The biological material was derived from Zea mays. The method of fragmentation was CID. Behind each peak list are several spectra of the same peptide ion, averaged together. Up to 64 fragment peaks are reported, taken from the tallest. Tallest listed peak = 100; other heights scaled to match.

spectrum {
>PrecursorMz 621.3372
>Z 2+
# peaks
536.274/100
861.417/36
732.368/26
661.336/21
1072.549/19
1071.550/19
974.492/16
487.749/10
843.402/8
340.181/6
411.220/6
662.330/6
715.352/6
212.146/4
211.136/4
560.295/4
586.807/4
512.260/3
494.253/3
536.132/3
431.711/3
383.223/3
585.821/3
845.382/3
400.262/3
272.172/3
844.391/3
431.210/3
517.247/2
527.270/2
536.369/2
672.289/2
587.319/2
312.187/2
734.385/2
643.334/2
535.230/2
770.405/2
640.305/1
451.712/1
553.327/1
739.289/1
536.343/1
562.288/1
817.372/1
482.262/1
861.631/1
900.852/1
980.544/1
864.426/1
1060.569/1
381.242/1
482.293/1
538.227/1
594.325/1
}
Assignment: AVPLEATC[Carbamidomethyl]KPR (confidence 0.99)
PTMs: carbamidomethylation on C8
Chemical formula: C53H92N16O16S
Share of listed intensity explained: 85%
Backbone bonds with an ion: 9 of 10
Ions assigned: y2 272.172, y3 400.262, y4 560.295, y5 661.336, y6 732.368, y7 861.417, y7^2+ 431.210, y8 974.492, y8^2+ 487.749, y9 1071.550, y9^2+ 536.274, y10^2+ 585.821, b4 381.242, y3-NH3 383.223, y5-H2O 643.334, y6-NH3 715.352, y7-H2O 843.402, y7-NH3 844.391, y9-H2O^2+ 527.270, int. PLE 340.181, int. PLEA 411.220, int. PLEAT 512.260, int. PLEATC[Carbamidomethyl] 672.289, y5 iso1 662.330, y7-NH3 iso1 845.382, y9 iso1 1072.549